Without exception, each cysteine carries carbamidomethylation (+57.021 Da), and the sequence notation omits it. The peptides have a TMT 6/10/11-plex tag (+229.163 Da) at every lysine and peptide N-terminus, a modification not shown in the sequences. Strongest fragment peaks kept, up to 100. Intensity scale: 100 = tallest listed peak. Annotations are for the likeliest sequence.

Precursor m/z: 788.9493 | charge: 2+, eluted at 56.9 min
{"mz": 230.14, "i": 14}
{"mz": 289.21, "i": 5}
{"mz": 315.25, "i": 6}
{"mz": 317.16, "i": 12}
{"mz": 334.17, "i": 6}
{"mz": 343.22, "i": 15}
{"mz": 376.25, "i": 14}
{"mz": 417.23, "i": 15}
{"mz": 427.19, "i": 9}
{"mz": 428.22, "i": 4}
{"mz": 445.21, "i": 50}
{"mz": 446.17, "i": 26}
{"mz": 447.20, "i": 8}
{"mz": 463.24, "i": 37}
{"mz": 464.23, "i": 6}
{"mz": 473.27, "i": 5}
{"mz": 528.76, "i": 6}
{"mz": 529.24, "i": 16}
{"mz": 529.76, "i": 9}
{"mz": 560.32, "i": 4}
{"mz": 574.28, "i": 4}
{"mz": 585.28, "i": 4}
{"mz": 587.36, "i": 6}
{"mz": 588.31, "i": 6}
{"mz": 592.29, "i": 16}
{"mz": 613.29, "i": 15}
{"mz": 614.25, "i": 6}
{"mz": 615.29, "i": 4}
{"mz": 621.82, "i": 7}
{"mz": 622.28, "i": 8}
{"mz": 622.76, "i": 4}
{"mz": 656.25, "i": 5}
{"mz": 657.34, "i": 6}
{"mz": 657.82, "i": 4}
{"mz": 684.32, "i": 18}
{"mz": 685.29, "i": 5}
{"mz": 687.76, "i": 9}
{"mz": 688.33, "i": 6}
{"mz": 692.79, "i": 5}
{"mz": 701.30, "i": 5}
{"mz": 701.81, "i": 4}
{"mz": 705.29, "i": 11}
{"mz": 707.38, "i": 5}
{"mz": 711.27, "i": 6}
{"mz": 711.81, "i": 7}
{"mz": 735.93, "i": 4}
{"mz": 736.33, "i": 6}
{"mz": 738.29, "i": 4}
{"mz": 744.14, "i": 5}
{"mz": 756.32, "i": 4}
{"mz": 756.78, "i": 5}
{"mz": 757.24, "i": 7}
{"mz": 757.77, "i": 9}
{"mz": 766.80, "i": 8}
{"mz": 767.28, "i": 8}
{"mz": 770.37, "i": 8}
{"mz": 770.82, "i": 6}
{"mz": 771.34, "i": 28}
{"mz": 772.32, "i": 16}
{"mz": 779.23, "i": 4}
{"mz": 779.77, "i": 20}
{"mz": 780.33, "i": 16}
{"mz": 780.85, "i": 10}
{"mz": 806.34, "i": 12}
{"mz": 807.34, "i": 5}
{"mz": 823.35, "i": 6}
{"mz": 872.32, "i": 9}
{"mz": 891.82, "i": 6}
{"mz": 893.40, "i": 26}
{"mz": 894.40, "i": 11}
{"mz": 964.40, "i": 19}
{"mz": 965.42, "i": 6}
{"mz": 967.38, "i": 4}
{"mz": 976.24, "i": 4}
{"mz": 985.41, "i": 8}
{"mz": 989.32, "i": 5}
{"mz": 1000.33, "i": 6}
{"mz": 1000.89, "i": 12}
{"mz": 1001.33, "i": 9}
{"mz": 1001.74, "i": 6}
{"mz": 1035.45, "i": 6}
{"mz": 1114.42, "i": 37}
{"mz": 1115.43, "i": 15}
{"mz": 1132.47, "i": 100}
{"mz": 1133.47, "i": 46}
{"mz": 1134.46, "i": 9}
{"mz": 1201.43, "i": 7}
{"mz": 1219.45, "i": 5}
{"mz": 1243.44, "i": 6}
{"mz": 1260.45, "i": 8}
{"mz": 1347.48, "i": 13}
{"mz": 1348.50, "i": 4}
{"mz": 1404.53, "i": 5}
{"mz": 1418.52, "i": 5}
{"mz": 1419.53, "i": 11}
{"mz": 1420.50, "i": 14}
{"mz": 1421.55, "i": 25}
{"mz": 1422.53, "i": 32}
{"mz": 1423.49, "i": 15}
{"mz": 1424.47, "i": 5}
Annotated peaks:
289.21 → a1
317.16 → b1
376.25 → y1
417.23 → a2
427.19 → b2-18
445.21 → b2
463.24 → y2
464.23 → y2 M+1
574.28 → y3-18
585.28 → a4
592.29 → y3
613.29 → b4
614.25 → b4 M+1
684.32 → b5
685.29 → b5 M+1
688.33 → y4-17
705.29 → y4
771.34 → b6
772.32 → b6 M+1
779.77 → precursor-18^2
806.34 → y5
807.34 → y5 M+1
872.32 → b7
893.40 → y6
894.40 → y6 M+1
964.40 → y7
965.42 → y7 M+1
967.38 → b8-18
985.41 → b8
1035.45 → y8
1114.42 → b9
1115.43 → b9 M+1
1132.47 → y9
1133.47 → y9 M+1
Top candidate: SQPAASTLESK [0.99]
Modified residues: only the fixed ones; Elemental formula: C62[13C]8H119N15[15N]2O23; Intensity explained: 53%; Bond coverage: 10 of 10; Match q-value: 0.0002; Source protein: Proliferation marker protein Ki-67 (MKI67, P46013); Taxon: Homo sapiens; Residues whose order the peaks leave open: none

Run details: Species in the dataset: Homo sapiens and Bos taurus. The sample: strain: MM.1S; material: cells. Cleaved with trypsin. Which instrument and fragmentation? Orbitrap Fusion Lumos and CID. Fragment masses are of low resolution, good to about 0.5 m/z.